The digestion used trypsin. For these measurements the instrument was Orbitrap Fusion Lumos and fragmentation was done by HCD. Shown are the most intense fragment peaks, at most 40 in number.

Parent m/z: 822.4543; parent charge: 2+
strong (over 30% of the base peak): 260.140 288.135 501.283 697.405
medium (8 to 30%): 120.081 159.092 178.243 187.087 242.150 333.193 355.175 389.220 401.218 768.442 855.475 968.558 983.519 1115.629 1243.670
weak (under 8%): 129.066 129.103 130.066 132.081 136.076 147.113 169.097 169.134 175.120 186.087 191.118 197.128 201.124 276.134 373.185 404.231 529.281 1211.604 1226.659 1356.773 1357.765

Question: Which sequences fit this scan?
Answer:
#1 TWLQFLSAPVPAWK (confidence 99%)

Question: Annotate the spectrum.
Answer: 147.113 = y1, 333.193 = y2, 404.231 = y3, 501.283 = y4, 697.405 = y6, 768.442 = y7, 855.475 = y8, 968.558 = y9, 1115.629 = y10, 1356.773 = y12, 288.135 = b2, 401.218 = b3, 529.281 = b4, 129.103 = y1-H2O, 1226.659 = y11-NH3, 260.140 = a2, 169.097 = internal AP, 169.134 = internal PV-CO, 197.128 = internal PV, 201.124 = internal LS, 242.150 = internal LQ, 276.134 = internal QF, 355.175 = internal PAW, 389.220 = internal LQF, 120.081 = imm. F, 159.092 = imm. W, 1357.765 = y12 isotope

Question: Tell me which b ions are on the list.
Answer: b2, b3 and b4.

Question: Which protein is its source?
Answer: ABC-2 (Moth_2331, Q2RG21), residues 216 to 229 (not unique: other genes encoding it, 1).

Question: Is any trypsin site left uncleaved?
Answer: It has none.